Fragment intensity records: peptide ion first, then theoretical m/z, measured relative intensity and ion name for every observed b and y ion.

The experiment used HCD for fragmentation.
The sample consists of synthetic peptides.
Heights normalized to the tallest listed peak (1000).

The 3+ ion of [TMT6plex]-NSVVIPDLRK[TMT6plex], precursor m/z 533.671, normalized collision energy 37
323.23/1000 = y3^2+
344.21/30 = b1
376.28/60 = y1
429.27/10 = y5^2+
431.25/40 = b2
530.31/120 = b3
584.88/10 = y8^2+
612.37/10 = b9^2+
628.40/30 = y9^2+
629.38/200 = b4
645.46/20 = y3
742.47/120 = b5
857.54/30 = y5
954.55/170 = b7
970.62/10 = y6

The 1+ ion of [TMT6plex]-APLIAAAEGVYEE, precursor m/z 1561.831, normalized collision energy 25
301.21/170 = b1
511.34/100 = b3
624.43/380 = b4
695.47/360 = b5
766.50/470 = b6
837.54/450 = b7
966.58/490 = b8
1023.60/270 = b9
1122.67/1000 = b10
1261.63/190 = y12
1285.74/280 = b11
1414.78/330 = b12

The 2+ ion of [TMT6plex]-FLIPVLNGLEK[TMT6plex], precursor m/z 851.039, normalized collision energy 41
376.28/230 = y1
377.24/880 = b1
490.32/1000 = b2
505.32/150 = y2
603.41/380 = b3
618.40/50 = y3
675.42/140 = y4
700.46/10 = b4
789.47/120 = y5
799.53/40 = b5
902.55/110 = y6
912.61/10 = b6
1001.62/30 = y7
1098.67/250 = y8
1211.76/20 = y9

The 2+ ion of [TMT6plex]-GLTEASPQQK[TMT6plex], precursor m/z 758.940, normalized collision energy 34
287.19/270 = b1
376.28/460 = y1
400.28/380 = b2
501.32/220 = b3
504.33/270 = y2
615.85/40 = y9^2+
630.37/540 = b4
632.39/50 = y3
701.40/530 = b5
729.45/1000 = y4
788.44/700 = b6
816.48/470 = y5
887.51/360 = y6
1013.55/90 = b8
1016.56/160 = y7
1117.61/210 = y8
1141.61/80 = b9
1230.69/60 = y9

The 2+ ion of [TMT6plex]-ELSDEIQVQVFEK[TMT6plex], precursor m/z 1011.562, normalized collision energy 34
359.21/800 = b1
376.28/960 = y1
472.30/480 = b2
505.32/480 = y2
559.33/240 = b3
652.39/840 = y3
674.36/1000 = b4
751.46/400 = y4
803.40/760 = b5
879.51/480 = y5
916.48/480 = b6
978.58/280 = y6
1044.54/440 = b7
1106.64/240 = y7
1143.61/280 = b8
1219.72/120 = y8
1271.67/160 = b9
1348.77/120 = y9
1370.74/80 = b10
1550.83/40 = y11

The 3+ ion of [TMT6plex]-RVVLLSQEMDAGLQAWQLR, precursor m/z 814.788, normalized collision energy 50
175.12/1000 = y1
193.64/420 = b1^2+
243.17/190 = b2^2+
288.20/230 = y2
292.71/430 = b3^2+
349.25/390 = b4^2+
386.27/690 = b1
405.79/250 = b5^2+
416.26/170 = y3
449.31/210 = b6^2+
485.34/240 = b2
513.34/250 = b7^2+
577.86/170 = b8^2+
584.41/470 = b3
602.34/240 = y4
643.38/30 = b9^2+
673.38/290 = y5
697.49/580 = b4
700.89/180 = b10^2+
736.41/30 = b11^2+
801.44/150 = y6
810.58/220 = b5
897.61/190 = b6
971.54/120 = y8
1025.67/90 = b7
1042.58/130 = y9
1154.71/60 = b8
1157.61/60 = y10
1288.65/30 = y11
1400.78/50 = b10

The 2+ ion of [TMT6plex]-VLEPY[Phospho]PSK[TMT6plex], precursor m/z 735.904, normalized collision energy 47
329.24/1000 = b1
376.28/340 = y1
442.32/390 = b2
463.31/110 = y2
560.36/480 = y3
571.37/230 = b3
668.42/30 = b4
803.39/20 = y4
900.44/30 = y5

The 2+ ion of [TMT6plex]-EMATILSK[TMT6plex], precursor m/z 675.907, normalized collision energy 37
359.21/930 = b1
376.28/470 = y1
463.31/750 = y2
490.25/620 = b2
561.29/590 = b3
576.39/710 = y3
662.34/1000 = b4
689.48/330 = y4
775.42/700 = b5
790.52/360 = y5
861.56/340 = y6
888.51/470 = b6
975.54/170 = b7
992.60/380 = y7

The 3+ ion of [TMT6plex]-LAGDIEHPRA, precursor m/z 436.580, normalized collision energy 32
240.64/170 = y4^2+
246.16/40 = y2
305.16/20 = y5^2+
343.21/640 = y3
343.25/80 = b1
361.70/50 = y6^2+
414.29/80 = b2
471.31/130 = b3
480.27/410 = y4
483.27/40 = b7^2+
586.34/1000 = b4
609.31/260 = y5
699.42/180 = b5
722.39/20 = y6
828.47/220 = b6
894.44/10 = y8
965.48/20 = y9

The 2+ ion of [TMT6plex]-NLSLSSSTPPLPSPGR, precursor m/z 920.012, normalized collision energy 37
175.12/1000 = y1
329.19/167 = y3
344.21/750 = b1
416.23/56 = y4
457.30/333 = b2
513.28/389 = y5
544.33/389 = b3
723.41/111 = y7
744.45/167 = b5
820.47/583 = y8
831.48/111 = b6
918.51/167 = b7
921.52/83 = y9
1008.55/83 = y10
1019.56/250 = b8
1095.58/111 = y11
1182.61/444 = y12
1295.70/111 = y13
1326.75/56 = b11
1382.73/250 = y14
1495.81/139 = y15

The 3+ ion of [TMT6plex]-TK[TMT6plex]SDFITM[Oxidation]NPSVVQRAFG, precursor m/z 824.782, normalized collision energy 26
223.11/53 = y2
331.22/105 = b1
445.77/1000 = b4^2+
450.25/105 = y4
480.77/158 = y9^2+
519.31/211 = b5^2+
537.79/53 = y10^2+
575.85/526 = b6^2+
578.30/105 = y5
626.37/316 = b7^2+
677.37/158 = y6
699.89/421 = b8^2+
756.91/1000 = b9^2+
776.44/105 = y7
848.95/105 = b11^2+
863.47/105 = y8
898.49/105 = b12^2+
948.02/158 = b13^2+
960.53/631 = y9
1037.60/53 = b5
1074.57/211 = y10
1150.69/105 = b6
1322.65/53 = y12
1582.80/53 = y14

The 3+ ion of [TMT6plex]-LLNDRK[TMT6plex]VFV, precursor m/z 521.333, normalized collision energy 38
265.15/261 = y2
343.25/304 = b1
421.26/130 = b5^2+
439.29/1000 = y5^2+
456.34/304 = b2
553.83/43 = y7^2+
570.38/174 = b3
610.37/348 = y8^2+
685.41/522 = b4
721.48/130 = y4
841.51/43 = b5

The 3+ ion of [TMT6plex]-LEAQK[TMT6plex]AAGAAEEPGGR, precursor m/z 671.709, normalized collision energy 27
175.12/60 = y1
343.25/50 = b1
386.21/650 = y4
472.30/80 = b2
514.83/120 = b5^2+
515.26/130 = y5
543.33/20 = b3
550.35/160 = b6^2+
585.87/200 = b7^2+
614.38/70 = b8^2+
644.30/30 = y6
649.90/150 = b9^2+
685.41/80 = b10^2+
715.34/40 = y7
749.94/350 = b11^2+
771.42/110 = y14^2+
786.37/30 = y8
814.46/1000 = b12^2+
835.94/130 = y15^2+
843.40/100 = y9
891.49/30 = b14^2+
920.00/50 = b15^2+
985.47/50 = y11

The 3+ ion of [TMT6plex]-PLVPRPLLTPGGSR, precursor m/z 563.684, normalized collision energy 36
175.12/400 = y1
262.15/20 = y2
287.65/20 = y6^2+
319.17/20 = y3
327.22/10 = b1
376.19/50 = y4
396.77/850 = b5^2+
440.31/400 = b2
445.29/10 = b6^2+
449.26/70 = y9^2+
473.25/490 = y5
501.84/70 = b7^2+
539.38/910 = b3
558.38/140 = b8^2+
574.29/280 = y6
575.84/180 = y11^2+
608.90/340 = b9^2+
625.37/100 = y12^2+
681.91/110 = y13^2+
685.94/160 = b11^2+
687.38/300 = y7
714.45/270 = b12^2+
757.97/370 = b13^2+
792.53/10 = b5
800.46/100 = y8
897.52/1000 = y9
1150.67/10 = y11
1216.80/20 = b9